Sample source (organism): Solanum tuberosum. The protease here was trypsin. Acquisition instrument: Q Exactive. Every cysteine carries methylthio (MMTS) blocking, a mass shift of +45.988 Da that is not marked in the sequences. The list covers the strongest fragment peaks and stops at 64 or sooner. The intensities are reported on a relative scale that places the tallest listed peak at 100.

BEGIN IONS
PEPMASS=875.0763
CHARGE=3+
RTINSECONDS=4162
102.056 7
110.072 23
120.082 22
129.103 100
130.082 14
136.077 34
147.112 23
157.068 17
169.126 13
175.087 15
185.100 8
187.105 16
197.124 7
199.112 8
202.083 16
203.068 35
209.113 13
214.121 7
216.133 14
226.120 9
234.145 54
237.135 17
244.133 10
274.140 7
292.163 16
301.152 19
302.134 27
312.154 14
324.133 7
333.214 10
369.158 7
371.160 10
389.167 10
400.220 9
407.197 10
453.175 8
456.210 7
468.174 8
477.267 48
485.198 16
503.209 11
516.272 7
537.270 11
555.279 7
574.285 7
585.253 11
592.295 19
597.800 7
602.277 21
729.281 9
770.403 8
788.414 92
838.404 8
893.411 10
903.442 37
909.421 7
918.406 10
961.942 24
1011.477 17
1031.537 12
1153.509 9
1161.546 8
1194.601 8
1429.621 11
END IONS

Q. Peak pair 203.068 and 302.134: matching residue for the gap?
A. The match is valine (V): gap 99.066, residue mass 99.068.

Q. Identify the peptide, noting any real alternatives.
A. SDVSNVVHADEFEYKDPVDGSVSK
Estimated confidence: 99%

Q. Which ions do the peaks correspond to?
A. {"129.103": "y1-H2O", "788.414": "y8", "234.145": "y2", "477.267": "y5", "903.442": "y9", "203.068": "b2", "136.077": "Y immonium", "302.134": "b3", "961.942": "y17^2+", "110.072": "H immonium", "147.112": "y1", "120.082": "F immonium", "602.277": "b6", "592.295": "y6", "301.152": "internal VSN", "1011.477": "y18^2+", "237.135": "internal VH", "202.083": "internal SN", "485.198": "b5-H2O", "292.163": "internal YK", "312.154": "internal DPV", "216.133": "y2-H2O", "1031.537": "y10", "585.253": "b6-NH3", "1429.621": "b13", "503.209": "b5", "371.160": "b4-H2O", "893.411": "y16^2+", "918.406": "b16^2+", "389.167": "b4", "333.214": "y3", "400.220": "internal VSNV", "1153.509": "b11", "1161.546": "y21^2+", "770.403": "y8-H2O", "453.175": "internal HADE", "1194.601": "y11", "838.404": "b8", "102.056": "E immonium", "324.133": "internal HAD", "574.285": "y6-H2O", "597.800": "y11^2+", "516.272": "y10^2+", "214.121": "internal NV", "456.210": "internal PVDGS", "555.279": "internal PVDGSV", "274.140": "a3"}

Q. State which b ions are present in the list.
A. b2, b3, b4, b5, b6, b8, b11, b13 and b16.

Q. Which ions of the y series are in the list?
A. y1, y2, y3, y5, y6, y8, y9, y10, y11, y16, y17, y18 and y21.

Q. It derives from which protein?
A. Phosphoglucomutase, cytoplasmic (PGM1, Q9M4G4), residues 484 to 507; it is shared, with other genes numbering 1.